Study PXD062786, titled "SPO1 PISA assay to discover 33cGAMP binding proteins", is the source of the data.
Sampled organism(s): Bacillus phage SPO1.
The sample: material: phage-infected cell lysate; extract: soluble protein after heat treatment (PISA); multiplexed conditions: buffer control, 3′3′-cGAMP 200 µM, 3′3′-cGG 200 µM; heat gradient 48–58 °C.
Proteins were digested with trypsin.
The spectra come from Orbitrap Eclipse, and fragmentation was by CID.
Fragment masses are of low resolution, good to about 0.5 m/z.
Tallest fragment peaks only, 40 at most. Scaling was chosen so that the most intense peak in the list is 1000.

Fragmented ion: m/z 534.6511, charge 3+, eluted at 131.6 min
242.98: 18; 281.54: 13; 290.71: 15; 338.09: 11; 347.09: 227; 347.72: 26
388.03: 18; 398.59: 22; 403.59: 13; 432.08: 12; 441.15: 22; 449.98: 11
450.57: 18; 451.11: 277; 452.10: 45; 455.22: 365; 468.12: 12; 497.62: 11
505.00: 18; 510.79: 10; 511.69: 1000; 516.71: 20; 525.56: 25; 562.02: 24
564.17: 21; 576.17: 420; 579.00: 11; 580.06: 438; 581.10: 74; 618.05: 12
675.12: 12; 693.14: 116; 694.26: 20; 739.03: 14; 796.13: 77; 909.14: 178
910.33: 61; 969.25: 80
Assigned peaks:
m/z 451.11: y1+ +K[TMTpro]
m/z 580.06: y2+ +E
m/z 693.14: y3+ +I
m/z 347.09: y3++
m/z 796.13: b5+
m/z 398.59: b5++
m/z 909.14: b6+ +I
m/z 455.22: b6++
m/z 511.69: b7++ +I
m/z 562.02: y2-H2O+
m/z 576.17: b8++ or y8++
m/z 581.10: y2+ M+1
m/z 694.26: y3+ M+1
m/z 910.33: b6+ M+1
Top candidate: [TMTpro]-FSAEGIIEK[TMTpro], probability 0.99
Molecular formula: C61[13C]14H122N12[15N]4O21 | Precursor error: -0.4 ppm | Share of listed intensity explained: 88% | Bonds covered: 4 of 8 | Precursor neutral mass: 1600.931 Da | Order not fixed by the main ion series: F1-G5